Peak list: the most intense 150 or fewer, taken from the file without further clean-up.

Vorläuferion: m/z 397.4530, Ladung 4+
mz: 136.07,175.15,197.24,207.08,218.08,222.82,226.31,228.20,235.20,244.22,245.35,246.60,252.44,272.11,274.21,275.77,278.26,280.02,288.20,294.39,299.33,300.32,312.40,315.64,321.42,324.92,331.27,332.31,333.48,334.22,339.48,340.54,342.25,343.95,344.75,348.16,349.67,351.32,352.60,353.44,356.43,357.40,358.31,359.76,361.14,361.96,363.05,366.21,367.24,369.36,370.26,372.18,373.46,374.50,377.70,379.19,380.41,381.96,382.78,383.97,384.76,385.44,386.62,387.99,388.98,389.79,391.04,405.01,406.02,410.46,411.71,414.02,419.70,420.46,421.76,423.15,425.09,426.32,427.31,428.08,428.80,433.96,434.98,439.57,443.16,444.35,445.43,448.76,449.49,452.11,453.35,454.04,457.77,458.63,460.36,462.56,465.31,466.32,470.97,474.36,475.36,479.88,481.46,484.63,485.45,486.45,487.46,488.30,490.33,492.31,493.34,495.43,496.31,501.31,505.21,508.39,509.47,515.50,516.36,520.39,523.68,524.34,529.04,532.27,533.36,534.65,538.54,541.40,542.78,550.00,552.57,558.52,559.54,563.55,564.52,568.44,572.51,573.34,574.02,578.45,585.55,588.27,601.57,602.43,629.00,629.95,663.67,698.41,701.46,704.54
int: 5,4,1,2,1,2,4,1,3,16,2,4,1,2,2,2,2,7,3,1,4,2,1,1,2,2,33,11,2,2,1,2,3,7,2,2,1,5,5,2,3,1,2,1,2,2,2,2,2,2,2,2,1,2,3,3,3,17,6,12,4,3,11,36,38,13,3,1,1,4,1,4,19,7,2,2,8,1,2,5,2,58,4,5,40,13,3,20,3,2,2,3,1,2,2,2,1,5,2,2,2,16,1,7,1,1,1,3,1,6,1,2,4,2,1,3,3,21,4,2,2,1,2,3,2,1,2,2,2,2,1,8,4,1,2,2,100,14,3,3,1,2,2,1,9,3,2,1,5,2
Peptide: HLDHYTVYNLSPK, 0.99
Monoisotopic mass: 1585.7889 Da
Precursor mass error: -3.8 ppm
Share of listed intensity explained: 36%
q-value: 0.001
From protein: Auxilin (Dnajc6, Q80TZ3)
Residues: 127-139
Organism: Mus musculus
Measured neutral mass: 1585.783 Da
Residues the ladder does not order: H1-D3, H4-V7, P12-K13
Labelled peaks: b9^2 572.51 | b7^2 433.96 | y3 331.27 | b8^2 515.50 | b11^3 448.76 | b10^3 419.70 | b9^3 381.96 | y2 244.22 | b10^2 629.00 | Y immonium 136.07 | b3 366.21

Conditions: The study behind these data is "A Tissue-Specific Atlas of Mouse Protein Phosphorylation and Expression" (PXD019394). The biological material was derived from Mus musculus. Experimental condition: run type: fraction series; material: brain; extract: whole proteome, in-gel tryptic digest; fraction: 5. The enzyme used for digestion was trypsin. How were the spectra acquired? On LTQ Orbitrap, using CID. MS2 resolution: low (0.5 m/z tolerance).